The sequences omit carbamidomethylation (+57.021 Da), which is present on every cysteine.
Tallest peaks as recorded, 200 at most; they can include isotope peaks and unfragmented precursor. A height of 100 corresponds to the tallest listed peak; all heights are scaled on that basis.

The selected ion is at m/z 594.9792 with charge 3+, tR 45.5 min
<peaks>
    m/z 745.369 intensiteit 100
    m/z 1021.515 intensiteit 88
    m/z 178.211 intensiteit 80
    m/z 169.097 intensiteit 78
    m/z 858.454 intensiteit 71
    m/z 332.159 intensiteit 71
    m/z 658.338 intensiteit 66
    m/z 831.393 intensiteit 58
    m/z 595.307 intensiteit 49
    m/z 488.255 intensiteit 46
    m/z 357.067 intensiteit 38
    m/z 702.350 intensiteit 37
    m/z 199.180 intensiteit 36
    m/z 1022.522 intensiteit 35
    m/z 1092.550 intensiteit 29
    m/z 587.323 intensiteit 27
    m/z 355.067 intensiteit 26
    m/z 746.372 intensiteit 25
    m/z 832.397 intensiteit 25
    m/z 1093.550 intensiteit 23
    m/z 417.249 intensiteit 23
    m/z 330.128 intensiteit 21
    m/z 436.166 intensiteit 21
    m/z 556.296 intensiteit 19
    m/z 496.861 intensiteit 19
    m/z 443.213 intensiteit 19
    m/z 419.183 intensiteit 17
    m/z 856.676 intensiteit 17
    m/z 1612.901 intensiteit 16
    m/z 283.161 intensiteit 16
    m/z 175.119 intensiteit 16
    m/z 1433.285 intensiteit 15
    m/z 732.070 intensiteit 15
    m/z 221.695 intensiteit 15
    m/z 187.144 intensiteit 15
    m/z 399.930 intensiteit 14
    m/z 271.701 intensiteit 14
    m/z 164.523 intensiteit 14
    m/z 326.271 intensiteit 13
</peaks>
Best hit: LIEAELPSVEDVNAQR
ID confidence: 0.90
Theoretical neutral mass: 1781.9159 Da
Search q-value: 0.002
Protein's organism: Mycolicibacterium smegmatis
Precursor neutral mass: 1781.916 Da
Order taken from the database: L1-E5, L6-V9, N13-Q15
Peaks accounted for: 175.119 = y1; 199.180 = a2; 330.128 = internal-EAE; 443.213 = internal-IEAE; 488.255 = y4; 556.296 = b5; 587.323 = y5; 702.350 = y6; 831.393 = y7; 832.397 = y7 13C

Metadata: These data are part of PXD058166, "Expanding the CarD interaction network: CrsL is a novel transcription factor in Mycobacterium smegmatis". This sample is of Mycolicibacterium smegmatis origin. Sample details: material: cells; genotype: wild type (untagged); time: stationary phase (24 h); medium: Middlebrook 7H9 with 0.2% glycerol and 0.05% Tween 80; extract: anti-FLAG immunoprecipitation eluate. Digestion protease: trypsin. The instrument was Orbitrap Fusion Lumos, and the fragmentation method was HCD.